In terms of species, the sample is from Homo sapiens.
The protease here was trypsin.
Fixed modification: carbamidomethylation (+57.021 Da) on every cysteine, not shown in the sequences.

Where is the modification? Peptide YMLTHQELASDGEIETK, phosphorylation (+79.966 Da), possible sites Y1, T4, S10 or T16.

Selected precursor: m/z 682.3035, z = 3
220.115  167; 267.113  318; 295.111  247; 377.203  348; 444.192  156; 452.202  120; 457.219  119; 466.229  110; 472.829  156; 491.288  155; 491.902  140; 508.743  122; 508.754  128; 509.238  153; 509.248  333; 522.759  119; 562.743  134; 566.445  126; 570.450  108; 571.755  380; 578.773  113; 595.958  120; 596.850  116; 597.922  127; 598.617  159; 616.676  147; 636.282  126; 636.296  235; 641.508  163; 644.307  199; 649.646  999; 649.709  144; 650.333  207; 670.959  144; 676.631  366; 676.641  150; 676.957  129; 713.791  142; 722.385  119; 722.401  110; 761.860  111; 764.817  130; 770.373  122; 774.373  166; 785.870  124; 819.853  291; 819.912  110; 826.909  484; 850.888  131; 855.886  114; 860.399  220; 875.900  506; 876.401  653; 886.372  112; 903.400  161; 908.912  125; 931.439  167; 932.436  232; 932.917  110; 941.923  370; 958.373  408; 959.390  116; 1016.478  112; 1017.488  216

The residue carrying it is S10: YMLTHQELAS(+79.97)DGEIETK. y10²⁺ at 571.755, b6 at 774.373 and y8 at 958.373: consistent with S10, not with T4. Take y3 at 377.203 and b12²⁺ at 713.791: this evidence fits S10 and not T16. On the basis of y10²⁺ at 571.755, y15²⁺ at 875.900 and y8 at 958.373, the site that fits is S10, not Y1.

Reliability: 0.98
Interpreted peaks: [(267.11, "a2"), (295.11, "b2"), (377.20, "y3"), (452.20, "b7²⁺"), (466.23, "y9-H3PO4²⁺"), (508.74, "b8²⁺"), (509.24, "b4"), (522.76, "y10-H3PO4²⁺"), (562.74, "y10-H2O²⁺"), (571.76, "y10²⁺"), (578.77, "b10-H3PO4²⁺"), (636.28, "y11²⁺"), (636.30, "b11-H3PO4²⁺"), (649.65, "precursor-H3PO4³⁺"), (676.63, "precursor-NH3³⁺"), (713.79, "b12²⁺"), (770.37, "y14-H3PO4²⁺"), (774.37, "b6"), (785.87, "b14-H3PO4²⁺"), (826.91, "y15-H3PO4²⁺"), (860.40, "y8-H3PO4"), (875.90, "y15²⁺"), (876.40, "y15²⁺ 13C"), (886.37, "b7-NH3"), (903.40, "b7"), (931.44, "y9-H3PO4"), (932.92, "y16-NH3²⁺"), (958.37, "y8"), (1016.48, "b8")]